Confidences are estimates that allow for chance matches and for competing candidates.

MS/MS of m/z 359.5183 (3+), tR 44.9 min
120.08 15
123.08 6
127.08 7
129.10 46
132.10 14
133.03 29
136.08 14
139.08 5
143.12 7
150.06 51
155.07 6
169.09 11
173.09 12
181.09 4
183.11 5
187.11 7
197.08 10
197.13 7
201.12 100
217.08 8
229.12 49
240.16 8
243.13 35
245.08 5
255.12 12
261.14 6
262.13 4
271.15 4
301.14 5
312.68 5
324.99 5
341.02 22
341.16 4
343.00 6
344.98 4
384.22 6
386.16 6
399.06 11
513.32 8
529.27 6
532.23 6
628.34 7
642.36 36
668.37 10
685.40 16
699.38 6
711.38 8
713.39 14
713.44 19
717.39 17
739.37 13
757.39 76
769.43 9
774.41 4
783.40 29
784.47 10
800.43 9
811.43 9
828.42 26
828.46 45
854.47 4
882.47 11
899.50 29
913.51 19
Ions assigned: 150.06 [y1]; 201.12 [a2]; 229.12 [b2]; 312.68 [b5-H2O++]; 513.32 [b4]; 529.27 [int RKED]; 642.36 [b5]; 739.37 [b6-H2O]; 757.39 [b6]
Possible sequences:
* DLRKEDVAM (98%)
PTMs: none
Molecular formula: C44H77N13O16S
Theoretical neutral mass: 1075.5332 Da
Precursor error: -0.1 ppm
Matched intensity: 34%
Cleavages seen: 5 of 8
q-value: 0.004
Source protein: Methyl-CpG-binding domain protein 4 (MBD4, O95243)
Location: 33-41
Protein's organism: Homo sapiens
Order not fixed by the main ion series: D1-L2, R3-K4, V7-A8

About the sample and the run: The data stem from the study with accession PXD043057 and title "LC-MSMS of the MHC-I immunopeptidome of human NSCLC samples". Organism(s): Homo sapiens. Experimental condition: material: lung tumor tissue; clinical group: non-small cell lung carcinoma; extract: MHC class I immunoprecipitation (W6/32), eluted peptides. There was no protease digestion in this experiment. Note that the instrument was orbitrap.